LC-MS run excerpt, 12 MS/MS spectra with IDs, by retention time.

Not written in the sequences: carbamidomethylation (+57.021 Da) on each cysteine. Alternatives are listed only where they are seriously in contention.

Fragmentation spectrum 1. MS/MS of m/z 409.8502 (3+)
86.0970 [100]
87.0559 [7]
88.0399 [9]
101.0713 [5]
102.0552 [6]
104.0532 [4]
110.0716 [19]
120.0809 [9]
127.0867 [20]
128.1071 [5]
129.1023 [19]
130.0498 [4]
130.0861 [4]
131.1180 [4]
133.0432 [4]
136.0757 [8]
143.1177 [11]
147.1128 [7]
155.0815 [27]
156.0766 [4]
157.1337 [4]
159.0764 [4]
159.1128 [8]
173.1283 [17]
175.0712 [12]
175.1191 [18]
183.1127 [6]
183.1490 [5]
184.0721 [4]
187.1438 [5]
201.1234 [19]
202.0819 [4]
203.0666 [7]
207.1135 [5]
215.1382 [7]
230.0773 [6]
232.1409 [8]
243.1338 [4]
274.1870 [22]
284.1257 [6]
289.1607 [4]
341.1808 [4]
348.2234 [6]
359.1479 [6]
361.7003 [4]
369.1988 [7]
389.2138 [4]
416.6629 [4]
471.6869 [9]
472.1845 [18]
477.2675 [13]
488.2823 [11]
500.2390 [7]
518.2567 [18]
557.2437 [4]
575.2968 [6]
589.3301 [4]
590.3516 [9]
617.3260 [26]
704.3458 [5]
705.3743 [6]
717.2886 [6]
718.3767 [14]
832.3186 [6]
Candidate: GPIQDGCMHGR, 0.99
Explained peaks: y1 at 175.1191, y2 at 232.1409, y3 at 369.1988, y4 at 500.2390, y6 at 717.2886, y6++ at 359.1479, y7 at 832.3186, y7++ at 416.6629, b2 at 155.0815, y8-H2O++ at 471.6869, a2 at 127.0867, L/I immonium at 86.0970, D immonium at 88.0399, Q immonium at 101.0713, M immonium at 104.0532, H immonium at 110.0716, C(cam) immonium at 133.0432

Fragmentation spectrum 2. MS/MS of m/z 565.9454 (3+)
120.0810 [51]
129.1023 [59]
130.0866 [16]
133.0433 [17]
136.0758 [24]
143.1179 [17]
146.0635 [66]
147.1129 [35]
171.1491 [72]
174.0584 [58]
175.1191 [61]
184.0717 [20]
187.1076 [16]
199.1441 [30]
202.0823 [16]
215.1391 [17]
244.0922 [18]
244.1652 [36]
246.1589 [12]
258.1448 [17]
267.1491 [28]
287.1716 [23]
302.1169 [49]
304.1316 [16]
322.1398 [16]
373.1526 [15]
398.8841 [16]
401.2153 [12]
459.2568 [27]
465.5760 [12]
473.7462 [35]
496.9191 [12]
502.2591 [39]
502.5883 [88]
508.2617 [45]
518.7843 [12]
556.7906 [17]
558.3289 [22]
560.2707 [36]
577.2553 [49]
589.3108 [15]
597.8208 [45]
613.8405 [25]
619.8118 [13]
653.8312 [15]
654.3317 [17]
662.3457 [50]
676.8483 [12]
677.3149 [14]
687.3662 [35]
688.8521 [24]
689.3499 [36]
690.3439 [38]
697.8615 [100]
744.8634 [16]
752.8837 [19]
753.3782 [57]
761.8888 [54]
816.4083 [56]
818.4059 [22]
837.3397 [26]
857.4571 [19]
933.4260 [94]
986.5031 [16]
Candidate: [Acetyl]-MQAESAPRPERPER, 0.99
Explained peaks: y1 at 175.1191, y3 at 401.2153, y8++ at 518.7843, y10++ at 597.8208, y11++ at 662.3457, y12++ at 697.8615, y12+++ at 465.5760, y13++ at 761.8888, y13+++ at 508.2617, b1 at 174.0584, b2 at 302.1169, b3 at 373.1526, y10-NH3++ at 589.3108, y11-NH3++ at 653.8312, y12-H2O++ at 688.8521, y12-NH3++ at 689.3499, y13-H2O++ at 752.8837, y13-NH3++ at 753.3782, a1 at 146.0635, parent-NH3+++ at 560.2707, y11-NH3++ iso1 at 654.3317
Probably co-isolated: VVDQLSDEAR, charge 2, m/z 566.29; its peaks: b2 at 199.1441, y5 at 577.2553, y6 at 690.3439, y7 at 818.4059, y8 at 933.4260

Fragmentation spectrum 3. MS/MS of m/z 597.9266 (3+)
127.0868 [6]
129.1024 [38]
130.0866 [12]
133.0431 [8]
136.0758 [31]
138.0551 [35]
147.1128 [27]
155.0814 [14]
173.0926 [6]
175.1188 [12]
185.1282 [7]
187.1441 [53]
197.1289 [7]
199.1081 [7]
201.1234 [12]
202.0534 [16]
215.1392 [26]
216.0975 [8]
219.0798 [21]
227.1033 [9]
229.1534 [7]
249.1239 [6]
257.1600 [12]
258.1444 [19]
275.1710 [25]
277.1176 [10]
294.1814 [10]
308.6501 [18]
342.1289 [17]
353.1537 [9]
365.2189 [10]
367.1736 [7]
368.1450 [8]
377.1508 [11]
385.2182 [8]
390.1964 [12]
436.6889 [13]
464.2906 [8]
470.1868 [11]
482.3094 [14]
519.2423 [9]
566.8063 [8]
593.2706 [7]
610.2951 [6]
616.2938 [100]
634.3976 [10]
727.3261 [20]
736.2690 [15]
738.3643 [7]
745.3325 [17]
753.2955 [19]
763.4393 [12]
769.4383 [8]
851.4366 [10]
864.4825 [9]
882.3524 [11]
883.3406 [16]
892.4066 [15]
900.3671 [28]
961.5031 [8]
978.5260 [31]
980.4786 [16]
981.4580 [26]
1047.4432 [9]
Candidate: QTHPECFFEPEDQK, 0.99
Explained peaks: y1 at 147.1128, y2 at 275.1710, y3 at 390.1964, y4 at 519.2423, y5 at 616.2938, y5++ at 308.6501, y6 at 745.3325, y7 at 892.4066, b3 at 367.1736, b5 at 593.2706, b6 at 753.2955, b6++ at 377.1508, b7 at 900.3671, b8 at 1047.4432, y1-H2O at 129.1024, y1-NH3 at 130.0866, y2-H2O at 257.1600, y2-NH3 at 258.1444, y6-H2O at 727.3261, b6-NH3 at 736.2690, b6-H2O++ at 368.1450, b7-H2O at 882.3524, b7-NH3 at 883.3406, internal-PE-CO at 199.1081, internal-PE at 227.1033, internal-FE-CO at 249.1239, internal-FE at 277.1176, internal-PED at 342.1289, internal-PEDQ at 470.1868, C(cam) immonium at 133.0431

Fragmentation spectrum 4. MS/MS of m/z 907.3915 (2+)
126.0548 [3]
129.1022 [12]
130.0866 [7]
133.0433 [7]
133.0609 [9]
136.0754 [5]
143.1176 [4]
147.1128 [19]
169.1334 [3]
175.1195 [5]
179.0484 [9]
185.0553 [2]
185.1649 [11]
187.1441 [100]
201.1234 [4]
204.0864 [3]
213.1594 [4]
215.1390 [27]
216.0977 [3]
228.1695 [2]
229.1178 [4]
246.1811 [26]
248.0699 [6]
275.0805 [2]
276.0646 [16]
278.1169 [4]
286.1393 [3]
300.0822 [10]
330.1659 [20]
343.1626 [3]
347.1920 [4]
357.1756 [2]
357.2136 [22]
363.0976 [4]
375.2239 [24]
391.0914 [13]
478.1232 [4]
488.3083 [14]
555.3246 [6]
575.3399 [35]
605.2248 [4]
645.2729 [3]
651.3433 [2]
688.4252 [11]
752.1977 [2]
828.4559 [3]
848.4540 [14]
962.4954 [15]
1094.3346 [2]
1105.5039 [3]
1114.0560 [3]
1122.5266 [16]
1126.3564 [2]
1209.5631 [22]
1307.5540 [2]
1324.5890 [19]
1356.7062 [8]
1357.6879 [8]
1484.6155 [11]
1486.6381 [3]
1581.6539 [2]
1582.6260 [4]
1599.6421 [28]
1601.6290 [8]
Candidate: TIDCDSCNCLSIEVK, 0.99
Explained peaks: y1 at 147.1128, y2 at 246.1811, y3 at 375.2239, y4 at 488.3083, y5 at 575.3399, y6 at 688.4252, y7 at 848.4540, y8 at 962.4954, y9 at 1122.5266, y10 at 1209.5631, y11 at 1324.5890, y12 at 1484.6155, y13 at 1599.6421, b2 at 215.1390, b3 at 330.1659, b5 at 605.2248, b9 at 1126.3564, y1-H2O at 129.1022, y1-NH3 at 130.0866, y2-H2O at 228.1695, y3-H2O at 357.2136, y9-NH3 at 1105.5039, y11-NH3 at 1307.5540, y13-NH3 at 1582.6260, a2 at 187.1441, internal-LS at 201.1234, internal-ID at 229.1178, internal-SC at 248.0699, internal-CN at 275.0805, internal-DC at 276.0646, internal-CDS at 363.0976, internal-DCD at 391.0914, internal-DCDS at 478.1232, C(cam) immonium at 133.0433

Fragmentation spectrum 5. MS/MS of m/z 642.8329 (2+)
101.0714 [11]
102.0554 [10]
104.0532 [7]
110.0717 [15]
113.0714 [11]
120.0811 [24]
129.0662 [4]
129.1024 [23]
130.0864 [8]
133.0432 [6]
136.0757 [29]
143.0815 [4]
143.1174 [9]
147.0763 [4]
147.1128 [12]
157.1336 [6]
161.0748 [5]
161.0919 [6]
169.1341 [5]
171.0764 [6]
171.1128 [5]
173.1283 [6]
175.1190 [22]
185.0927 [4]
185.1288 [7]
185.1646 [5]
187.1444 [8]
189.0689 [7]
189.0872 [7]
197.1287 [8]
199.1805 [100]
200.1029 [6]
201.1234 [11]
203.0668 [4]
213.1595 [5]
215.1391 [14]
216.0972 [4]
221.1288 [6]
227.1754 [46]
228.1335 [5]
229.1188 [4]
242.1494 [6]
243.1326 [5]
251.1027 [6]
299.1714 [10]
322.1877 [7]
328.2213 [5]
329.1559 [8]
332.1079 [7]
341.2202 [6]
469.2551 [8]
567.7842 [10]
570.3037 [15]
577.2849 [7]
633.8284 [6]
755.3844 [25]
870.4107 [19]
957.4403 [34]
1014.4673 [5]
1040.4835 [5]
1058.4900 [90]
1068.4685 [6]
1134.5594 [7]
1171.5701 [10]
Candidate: ILTSDNATFFR, 0.99
Explained peaks: y1 at 175.1190, y2 at 322.1877, y3 at 469.2551, y4 at 570.3037, y6 at 755.3844, y7 at 870.4107, y8 at 957.4403, y9 at 1058.4900, y10 at 1171.5701, b2 at 227.1754, b3 at 328.2213, y9-H2O at 1040.4835, y10-H2O++ at 577.2849, a2 at 199.1805, parent-H2O++ at 633.8284, internal-TS-CO at 161.0919, internal-TS-H2O at 171.0764, internal-LT-CO at 187.1444, internal-TS at 189.0872, internal-LT-H2O at 197.1287, internal-SD at 203.0668, internal-LT at 215.1391, F immonium at 120.0811

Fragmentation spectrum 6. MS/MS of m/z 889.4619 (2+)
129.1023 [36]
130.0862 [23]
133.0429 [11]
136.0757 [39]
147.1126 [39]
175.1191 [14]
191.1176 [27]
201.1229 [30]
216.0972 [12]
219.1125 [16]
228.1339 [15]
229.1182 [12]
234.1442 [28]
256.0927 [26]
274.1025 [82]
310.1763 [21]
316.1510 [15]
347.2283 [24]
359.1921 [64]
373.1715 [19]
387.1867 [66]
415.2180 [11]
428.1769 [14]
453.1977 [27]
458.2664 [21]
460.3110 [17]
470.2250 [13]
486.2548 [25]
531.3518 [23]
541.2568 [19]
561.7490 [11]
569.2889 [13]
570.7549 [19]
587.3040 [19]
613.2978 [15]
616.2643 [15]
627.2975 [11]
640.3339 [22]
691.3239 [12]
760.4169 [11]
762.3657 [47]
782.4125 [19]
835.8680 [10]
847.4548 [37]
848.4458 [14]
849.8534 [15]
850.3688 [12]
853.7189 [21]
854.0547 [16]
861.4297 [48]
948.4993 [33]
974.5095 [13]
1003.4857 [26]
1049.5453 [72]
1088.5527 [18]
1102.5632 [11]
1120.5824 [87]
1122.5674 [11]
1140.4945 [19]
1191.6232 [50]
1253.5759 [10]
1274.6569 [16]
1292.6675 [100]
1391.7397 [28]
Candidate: ASDIVTAATTSNDALLSK, 0.99
Explained peaks: y1 at 147.1126, y2 at 234.1442, y3 at 347.2283, y4 at 460.3110, y5 at 531.3518, y7 at 760.4169, y8 at 847.4548, y9 at 948.4993, y10 at 1049.5453, y11 at 1120.5824, y12 at 1191.6232, y13 at 1292.6675, y14 at 1391.7397, b3 at 274.1025, b4 at 387.1867, b5 at 486.2548, b6 at 587.3040, y1-H2O at 129.1023, y1-NH3 at 130.0862, y11-H2O at 1102.5632, y13-H2O at 1274.6569, b3-H2O at 256.0927, b6-H2O at 569.2889, b7-H2O at 640.3339, a4 at 359.1921, internal-VT at 201.1229, internal-DI at 229.1182, internal-SDI at 316.1510, internal-SDIV at 415.2180

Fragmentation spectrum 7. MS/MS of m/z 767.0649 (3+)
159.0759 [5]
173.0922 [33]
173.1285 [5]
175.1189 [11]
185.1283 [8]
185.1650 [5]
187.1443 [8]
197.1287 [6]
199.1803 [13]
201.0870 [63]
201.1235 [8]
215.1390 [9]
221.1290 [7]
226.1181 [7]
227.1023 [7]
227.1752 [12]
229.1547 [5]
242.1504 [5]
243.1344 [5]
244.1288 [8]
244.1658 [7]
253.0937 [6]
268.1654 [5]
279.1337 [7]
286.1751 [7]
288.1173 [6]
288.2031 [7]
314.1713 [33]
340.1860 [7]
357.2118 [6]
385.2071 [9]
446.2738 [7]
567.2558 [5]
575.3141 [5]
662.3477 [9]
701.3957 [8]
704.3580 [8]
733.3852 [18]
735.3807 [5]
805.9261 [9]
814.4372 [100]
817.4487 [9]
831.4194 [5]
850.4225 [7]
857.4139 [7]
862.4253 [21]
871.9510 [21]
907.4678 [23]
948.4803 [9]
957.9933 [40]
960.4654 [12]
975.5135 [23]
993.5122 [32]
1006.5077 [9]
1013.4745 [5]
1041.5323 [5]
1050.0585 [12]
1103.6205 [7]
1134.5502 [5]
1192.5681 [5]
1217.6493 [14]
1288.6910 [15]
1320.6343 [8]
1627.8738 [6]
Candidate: AELATADPELANKLEASEATVR, 0.99
Explained peaks: y1 at 175.1189, y4 at 446.2738, y5 at 575.3141, y6 at 662.3477, y7 at 733.3852, y8 at 862.4253, y9 at 975.5135, y11 at 1217.6493, y12 at 1288.6910, y13++ at 701.3957, y15 at 1627.8738, y15++ at 814.4372, y16++ at 871.9510, y17++ at 907.4678, y18++ at 957.9933, y19++ at 993.5122, y20++ at 1050.0585, b2 at 201.0870, b3 at 314.1713, b4 at 385.2071, y15-NH3++ at 805.9261, y20-NH3++ at 1041.5323, a2 at 173.0922, a3 at 286.1751, a4 at 357.2118, internal-AS at 159.0759, internal-TV-CO at 173.1285, internal-LA at 185.1283, internal-TV at 201.1235, internal-EL-CO at 215.1390, internal-ATA-H2O at 226.1181, internal-PE at 227.1023, internal-EL at 243.1344, internal-ATA at 244.1288, internal-TAD at 288.1173, internal-PEL at 340.1860

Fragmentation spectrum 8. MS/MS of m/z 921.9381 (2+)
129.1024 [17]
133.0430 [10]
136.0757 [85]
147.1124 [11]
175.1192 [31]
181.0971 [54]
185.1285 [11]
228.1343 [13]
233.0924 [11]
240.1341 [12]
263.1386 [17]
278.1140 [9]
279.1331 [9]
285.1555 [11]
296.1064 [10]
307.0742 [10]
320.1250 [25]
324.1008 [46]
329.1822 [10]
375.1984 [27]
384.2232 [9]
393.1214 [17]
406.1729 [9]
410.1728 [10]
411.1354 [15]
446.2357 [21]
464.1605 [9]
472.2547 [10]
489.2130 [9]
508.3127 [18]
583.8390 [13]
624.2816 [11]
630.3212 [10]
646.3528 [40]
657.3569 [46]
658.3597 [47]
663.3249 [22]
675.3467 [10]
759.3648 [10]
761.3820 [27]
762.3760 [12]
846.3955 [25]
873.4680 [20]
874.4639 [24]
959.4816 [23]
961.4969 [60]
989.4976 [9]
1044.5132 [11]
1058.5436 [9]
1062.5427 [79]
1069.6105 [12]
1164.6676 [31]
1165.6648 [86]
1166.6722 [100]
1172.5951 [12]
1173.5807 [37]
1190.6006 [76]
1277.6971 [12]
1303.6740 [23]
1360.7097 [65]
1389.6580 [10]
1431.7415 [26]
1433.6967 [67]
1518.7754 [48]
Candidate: VYM[Oxidation]PYDVLSEASPAER, 0.90
Explained peaks: y1 at 175.1192, y3 at 375.1984, y4 at 472.2547, y6 at 630.3212, y7 at 759.3648, y8 at 846.3955, y9 at 959.4816, y10 at 1058.5436, y11 at 1173.5807, y13 at 1433.6967, b2 at 263.1386, b3 at 410.1728, b4-H2O at 489.2130, Y immonium at 136.0757
Probably co-isolated: YCSAGLQTSLDSLAAER, charge 2, m/z 921.44; its peaks: b2 at 324.1008, b3 at 411.1354, y4 at 446.2357, y6 at 646.3528, y7 at 761.3820, y8 at 874.4639, y9 at 961.4969, y10 at 1062.5427, y11 at 1190.6006, y13 at 1360.7097, y14 at 1431.7415, y15 at 1518.7754

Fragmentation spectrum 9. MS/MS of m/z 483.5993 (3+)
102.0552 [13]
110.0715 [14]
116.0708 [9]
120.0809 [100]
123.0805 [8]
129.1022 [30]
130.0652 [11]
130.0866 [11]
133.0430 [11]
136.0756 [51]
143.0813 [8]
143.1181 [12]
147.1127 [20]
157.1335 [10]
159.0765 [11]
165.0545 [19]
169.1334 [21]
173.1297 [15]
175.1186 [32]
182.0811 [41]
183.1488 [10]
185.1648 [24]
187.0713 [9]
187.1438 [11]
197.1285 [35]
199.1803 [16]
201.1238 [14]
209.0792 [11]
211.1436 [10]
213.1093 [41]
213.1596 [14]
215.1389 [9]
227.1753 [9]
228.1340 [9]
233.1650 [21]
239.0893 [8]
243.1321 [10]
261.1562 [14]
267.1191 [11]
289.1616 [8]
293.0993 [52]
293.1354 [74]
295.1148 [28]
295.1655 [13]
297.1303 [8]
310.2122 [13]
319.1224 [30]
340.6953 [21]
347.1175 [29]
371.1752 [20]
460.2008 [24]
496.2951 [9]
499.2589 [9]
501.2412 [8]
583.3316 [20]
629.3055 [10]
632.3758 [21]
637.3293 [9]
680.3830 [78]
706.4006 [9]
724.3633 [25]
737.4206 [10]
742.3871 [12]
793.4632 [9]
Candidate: CWLPVLPSAHLR, 0.99
Explained peaks: y1 at 175.1186, y4 at 496.2951, y5 at 583.3316, y6 at 680.3830, y6++ at 340.6953, y7 at 793.4632, b2 at 347.1175, b3 at 460.2008, a1 at 133.0430, a2 at 319.1224, internal-LPV at 310.2122, H immonium at 110.0715

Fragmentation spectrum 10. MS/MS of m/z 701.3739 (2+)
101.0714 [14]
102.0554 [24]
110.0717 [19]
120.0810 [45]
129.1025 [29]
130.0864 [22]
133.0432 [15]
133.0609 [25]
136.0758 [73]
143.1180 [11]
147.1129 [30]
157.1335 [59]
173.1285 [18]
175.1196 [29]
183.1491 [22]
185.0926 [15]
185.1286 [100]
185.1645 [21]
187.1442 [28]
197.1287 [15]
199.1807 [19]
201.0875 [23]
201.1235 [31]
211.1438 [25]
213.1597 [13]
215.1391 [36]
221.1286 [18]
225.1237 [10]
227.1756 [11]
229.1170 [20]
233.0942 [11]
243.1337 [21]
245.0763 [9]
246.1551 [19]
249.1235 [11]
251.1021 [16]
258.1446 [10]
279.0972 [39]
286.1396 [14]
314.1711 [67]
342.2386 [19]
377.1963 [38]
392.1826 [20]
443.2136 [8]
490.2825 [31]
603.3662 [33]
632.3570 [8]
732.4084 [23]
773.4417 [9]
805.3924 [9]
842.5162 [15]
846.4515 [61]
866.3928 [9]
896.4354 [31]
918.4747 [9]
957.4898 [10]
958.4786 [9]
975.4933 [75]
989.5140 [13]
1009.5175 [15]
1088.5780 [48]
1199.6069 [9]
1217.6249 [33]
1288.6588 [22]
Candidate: IAELENELLMAR, 0.99
Explained peaks: y1 at 175.1196, y2 at 246.1551, y3 at 377.1963, y4 at 490.2825, y5 at 603.3662, y6 at 732.4084, y7 at 846.4515, y8 at 975.4933, y9 at 1088.5780, y10 at 1217.6249, y11 at 1288.6588, b2 at 185.1286, b3 at 314.1711, y8-H2O at 957.4898, y10-H2O at 1199.6069, a2 at 157.1335, internal-LL-CO at 199.1807, internal-AE at 201.0875, internal-EL-CO at 215.1391, internal-EL-H2O at 225.1237, internal-LL at 227.1756, internal-EL at 243.1337, internal-AELE at 443.2136, E immonium at 102.0554

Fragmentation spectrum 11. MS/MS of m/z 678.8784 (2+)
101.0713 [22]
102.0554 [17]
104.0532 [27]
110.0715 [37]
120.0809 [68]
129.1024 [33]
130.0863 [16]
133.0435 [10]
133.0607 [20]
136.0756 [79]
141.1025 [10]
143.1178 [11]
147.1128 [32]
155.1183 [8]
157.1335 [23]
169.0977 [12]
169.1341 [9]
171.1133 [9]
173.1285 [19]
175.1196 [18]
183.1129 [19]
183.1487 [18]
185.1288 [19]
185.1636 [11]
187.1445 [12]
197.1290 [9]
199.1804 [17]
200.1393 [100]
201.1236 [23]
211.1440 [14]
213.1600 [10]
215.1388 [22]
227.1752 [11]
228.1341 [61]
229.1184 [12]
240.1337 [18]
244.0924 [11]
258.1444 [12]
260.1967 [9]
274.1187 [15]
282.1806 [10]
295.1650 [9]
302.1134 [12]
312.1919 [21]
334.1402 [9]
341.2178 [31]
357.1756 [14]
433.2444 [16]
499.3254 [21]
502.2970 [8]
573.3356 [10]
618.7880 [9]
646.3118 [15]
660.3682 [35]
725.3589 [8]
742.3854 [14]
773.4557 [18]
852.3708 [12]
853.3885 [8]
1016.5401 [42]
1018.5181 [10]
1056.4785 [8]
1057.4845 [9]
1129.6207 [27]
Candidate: NLLDQLSANLQK, 0.99
Explained peaks: y1 at 147.1128, y4 at 502.2970, y5 at 573.3356, y6 at 660.3682, y7 at 773.4557, y9 at 1016.5401, y10 at 1129.6207, b2 at 228.1341, b3 at 341.2178, y1-H2O at 129.1024, y1-NH3 at 130.0863, y2-NH3 at 258.1444, a2 at 200.1393, internal-LDQ at 357.1756, Q immonium at 101.0713

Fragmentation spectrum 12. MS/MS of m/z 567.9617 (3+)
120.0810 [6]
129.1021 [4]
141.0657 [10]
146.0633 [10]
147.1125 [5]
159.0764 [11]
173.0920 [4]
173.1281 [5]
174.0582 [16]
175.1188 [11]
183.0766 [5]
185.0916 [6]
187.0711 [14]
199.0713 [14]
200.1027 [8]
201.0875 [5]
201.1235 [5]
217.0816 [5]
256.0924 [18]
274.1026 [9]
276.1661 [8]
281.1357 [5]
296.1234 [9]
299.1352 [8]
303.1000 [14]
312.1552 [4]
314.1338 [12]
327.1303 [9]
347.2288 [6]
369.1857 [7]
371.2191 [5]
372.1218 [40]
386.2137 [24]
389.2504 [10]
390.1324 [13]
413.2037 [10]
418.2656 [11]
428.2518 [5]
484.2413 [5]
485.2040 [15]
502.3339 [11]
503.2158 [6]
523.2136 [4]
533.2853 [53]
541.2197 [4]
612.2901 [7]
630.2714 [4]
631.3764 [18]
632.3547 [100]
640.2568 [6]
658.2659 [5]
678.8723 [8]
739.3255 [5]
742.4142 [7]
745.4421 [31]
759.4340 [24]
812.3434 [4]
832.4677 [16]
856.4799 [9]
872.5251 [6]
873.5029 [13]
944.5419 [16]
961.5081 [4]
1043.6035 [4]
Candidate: EAGATEAEAIQEILTR, 0.99
Explained peaks: y1 at 175.1188, y2 at 276.1661, y3 at 389.2504, y4 at 502.3339, y5 at 631.3764, y6 at 759.4340, y7 at 872.5251, b2 at 201.0875, b7 at 630.2714, y6-NH3 at 742.4142, y6-H2O++ at 371.2191, y7-NH3++ at 428.2518, b2-H2O at 183.0766, b6-H2O at 541.2197, b9-H2O at 812.3434, a2 at 173.0920
Probably co-isolated: ADSAPSEVAQIVDASLK, charge 3, m/z 567.63; its peaks: y1 at 147.1125, b2 at 187.0711, b3 at 274.1026, y3 at 347.2288, y4 at 418.2656, b7 at 658.2659, y7 at 745.4421, y8 at 873.5029, y9 at 944.5419, y10 at 1043.6035

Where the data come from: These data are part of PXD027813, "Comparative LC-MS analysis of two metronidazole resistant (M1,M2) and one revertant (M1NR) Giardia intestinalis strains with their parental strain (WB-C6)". The sample derives from Giardia lamblia ATCC 50803. The sample: material: trophozoite cells; medium: TYI-S-33; strain: WB-C6; genotype: parental, metronidazole sensitive. Proteins were proteolysed with trypsin. Instrument used: Q Exactive Plus. Fragmentation used: HCD.